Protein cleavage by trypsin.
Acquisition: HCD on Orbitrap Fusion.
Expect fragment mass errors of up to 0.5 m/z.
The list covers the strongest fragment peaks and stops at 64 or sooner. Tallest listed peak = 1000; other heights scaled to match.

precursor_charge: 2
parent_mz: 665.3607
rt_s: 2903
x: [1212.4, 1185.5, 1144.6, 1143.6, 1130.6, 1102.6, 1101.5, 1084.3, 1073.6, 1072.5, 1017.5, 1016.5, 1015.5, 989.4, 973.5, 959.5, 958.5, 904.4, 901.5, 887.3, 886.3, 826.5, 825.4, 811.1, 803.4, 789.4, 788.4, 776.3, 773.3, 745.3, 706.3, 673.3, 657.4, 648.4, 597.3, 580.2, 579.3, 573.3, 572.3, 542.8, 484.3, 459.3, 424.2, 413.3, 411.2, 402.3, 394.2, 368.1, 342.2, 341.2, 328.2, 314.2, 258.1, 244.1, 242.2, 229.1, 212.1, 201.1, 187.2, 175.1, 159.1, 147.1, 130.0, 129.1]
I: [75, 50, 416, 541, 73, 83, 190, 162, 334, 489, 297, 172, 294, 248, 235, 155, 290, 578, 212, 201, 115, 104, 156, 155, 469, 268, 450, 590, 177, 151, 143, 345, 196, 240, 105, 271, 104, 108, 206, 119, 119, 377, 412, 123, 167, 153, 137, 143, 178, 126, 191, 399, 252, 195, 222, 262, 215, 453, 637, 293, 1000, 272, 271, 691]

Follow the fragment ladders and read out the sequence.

The precursor ion at m/z 665.3607 carries charge 2+, so its neutral mass is 1328.707 Da.

y series from the C-terminal end, starting value H2O + H+ (19.018):
y1 175.1: +156.1 = R
y3 402.3: +227.2 = a gap consistent with A + R, or K/Q + V, or L/I + N
y4 459.3: +57.0 = G
y5 572.3: +113.0 = L/I
y6 673.3: +101.0 = T
y7 788.4: +115.1 = D
y8 901.5: +113.1 = L/I
y9 958.5: +57.0 = G
y10 1015.5: +57.0 = G
y11 1072.5: +57.0 = G
y12 1143.6: +71.1 = A
Interval from the last y ion to the full peptide (MH+): 186.1 = a gap consistent with W, or A + D, or E + G, or S + V

b series (read from the N-terminus; start 1.007, a proton):
b ion 187.2: +186.2 = a gap consistent with W, or A + D, or E + G, or S + V
b ion 258.1: +70.9 = A

These singly charged ions give only part of the sequence: {186.2}AGGGLDTLG{227.2}R. Read L as L or I.

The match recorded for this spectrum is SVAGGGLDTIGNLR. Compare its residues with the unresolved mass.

SV weighs 186.100, for the gap of 186.2.
NL weighs 227.127, for the gap of 227.2.
Peptide mass: 1328.705 Da (calculated).

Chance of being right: 99%
Peak annotations: y1 +R = 175.1 | y3 +NL = 402.3 | y4 +G = 459.3 | y5 +I = 572.3 | y6 +T = 673.3 | y7 +D = 788.4 | y8 +L = 901.5 | y9 +G = 958.5 | y10 +G = 1015.5 | y11 +G = 1072.5 | y12 +A = 1143.6 | b2 +SV = 187.2 | b3 +A = 258.1 | b6-18 = 411.2 | a2 = 159.1 | y7 iso1 = 789.4 | y9 iso1 = 959.5 | y10 iso1 = 1016.5 | y11 iso1 = 1073.6 | y12 iso1 = 1144.6